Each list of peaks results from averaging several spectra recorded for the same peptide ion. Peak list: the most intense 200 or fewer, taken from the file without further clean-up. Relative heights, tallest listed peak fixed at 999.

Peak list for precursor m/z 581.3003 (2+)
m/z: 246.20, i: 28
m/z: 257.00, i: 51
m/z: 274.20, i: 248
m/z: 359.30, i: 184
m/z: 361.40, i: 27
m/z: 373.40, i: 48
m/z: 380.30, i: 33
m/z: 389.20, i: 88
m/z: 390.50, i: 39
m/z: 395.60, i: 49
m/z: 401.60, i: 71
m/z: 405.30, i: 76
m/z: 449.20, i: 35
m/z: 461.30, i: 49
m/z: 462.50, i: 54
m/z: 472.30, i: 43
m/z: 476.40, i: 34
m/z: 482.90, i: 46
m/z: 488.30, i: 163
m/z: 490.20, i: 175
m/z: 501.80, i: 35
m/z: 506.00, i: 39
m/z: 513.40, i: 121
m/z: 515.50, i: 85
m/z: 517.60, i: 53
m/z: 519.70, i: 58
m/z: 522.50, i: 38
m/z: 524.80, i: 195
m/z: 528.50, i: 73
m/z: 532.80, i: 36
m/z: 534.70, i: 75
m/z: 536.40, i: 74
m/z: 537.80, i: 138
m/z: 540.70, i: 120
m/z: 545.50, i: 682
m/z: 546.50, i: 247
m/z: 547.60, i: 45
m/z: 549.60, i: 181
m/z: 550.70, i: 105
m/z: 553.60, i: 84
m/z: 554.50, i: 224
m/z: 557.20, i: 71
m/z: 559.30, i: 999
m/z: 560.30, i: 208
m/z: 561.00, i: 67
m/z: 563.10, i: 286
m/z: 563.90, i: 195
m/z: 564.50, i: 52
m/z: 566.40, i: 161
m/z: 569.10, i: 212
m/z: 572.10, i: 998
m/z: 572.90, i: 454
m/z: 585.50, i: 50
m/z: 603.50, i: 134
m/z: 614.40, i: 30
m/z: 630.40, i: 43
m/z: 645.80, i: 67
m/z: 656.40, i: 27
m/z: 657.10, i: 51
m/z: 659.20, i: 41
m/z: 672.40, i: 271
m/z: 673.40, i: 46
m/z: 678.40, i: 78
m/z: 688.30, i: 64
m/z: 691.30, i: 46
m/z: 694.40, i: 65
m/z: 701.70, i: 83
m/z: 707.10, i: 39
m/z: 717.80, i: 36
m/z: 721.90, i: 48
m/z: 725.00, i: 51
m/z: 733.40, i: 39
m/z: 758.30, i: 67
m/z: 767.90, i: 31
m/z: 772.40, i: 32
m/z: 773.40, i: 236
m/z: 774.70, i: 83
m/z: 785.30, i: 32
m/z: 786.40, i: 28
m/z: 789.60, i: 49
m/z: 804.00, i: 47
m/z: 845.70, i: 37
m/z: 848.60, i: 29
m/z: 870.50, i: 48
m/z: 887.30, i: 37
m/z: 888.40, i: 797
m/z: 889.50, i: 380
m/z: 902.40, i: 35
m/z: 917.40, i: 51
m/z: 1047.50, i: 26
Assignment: LC[Carbamidomethyl]DTIAEIAR
P(correct): 99%
Mods: carbamidomethylation on C2 | Formula: C48H84N14O17S | Theoretical neutral mass: 1160.5860 Da | Matched intensity: 47% | Protein: Importin subunit beta-3 (sal3, O74476) | Position in protein: 119-128
Peak labels: 274.20 is b2, 359.30 is y3, 389.20 is b3, 472.30 is b4-H2O, 488.30 is y4, 490.20 is b4, 524.80 is y9(2+), 559.30 is y5, 560.30 is y5 M+1, 572.10 is precursor-H2O(2+), 603.50 is b5, 656.40 is b6-H2O, 672.40 is y6, 673.40 is y6 M+1, 773.40 is y7, 785.30 is b7-H2O, 870.50 is y8-H2O, 888.40 is y8, 889.50 is y8 M+1

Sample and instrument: Sample from Schizosaccharomyces pombe. The peptide ions were fragmented by CID. Fragments were measured at unit resolution, so match them within 0.5 m/z.